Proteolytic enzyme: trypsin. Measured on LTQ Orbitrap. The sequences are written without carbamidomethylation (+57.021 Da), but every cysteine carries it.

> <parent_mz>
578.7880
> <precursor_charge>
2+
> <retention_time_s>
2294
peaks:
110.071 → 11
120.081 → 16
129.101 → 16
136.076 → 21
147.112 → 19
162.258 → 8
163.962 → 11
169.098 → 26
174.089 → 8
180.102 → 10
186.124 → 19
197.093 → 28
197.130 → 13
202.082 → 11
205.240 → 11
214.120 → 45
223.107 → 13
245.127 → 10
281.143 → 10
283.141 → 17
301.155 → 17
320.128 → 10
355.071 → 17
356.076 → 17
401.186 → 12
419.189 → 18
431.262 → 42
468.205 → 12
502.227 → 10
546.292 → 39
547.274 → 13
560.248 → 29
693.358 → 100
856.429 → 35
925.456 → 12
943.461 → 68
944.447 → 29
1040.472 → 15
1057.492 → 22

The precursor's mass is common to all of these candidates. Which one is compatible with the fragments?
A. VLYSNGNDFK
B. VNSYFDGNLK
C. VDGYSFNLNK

B fits best. Matching b and y ions: 2 for A, 9 for B and 2 for C.

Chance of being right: 0.99
Marked peaks:
120.081 Imm-F
136.076 Imm-Y
147.112 y(1)
174.089 int NS-28
186.124 a(2)
197.093 b(2)-17
202.082 int NS
214.120 b(2)
283.141 b(3)-18
301.155 b(3)
320.128 int FDG
431.262 y(4)
546.292 y(5)
693.358 y(6)
856.429 y(7)
925.456 y(8)-18
943.461 y(8)
1040.472 y(9)-17
1057.492 y(9)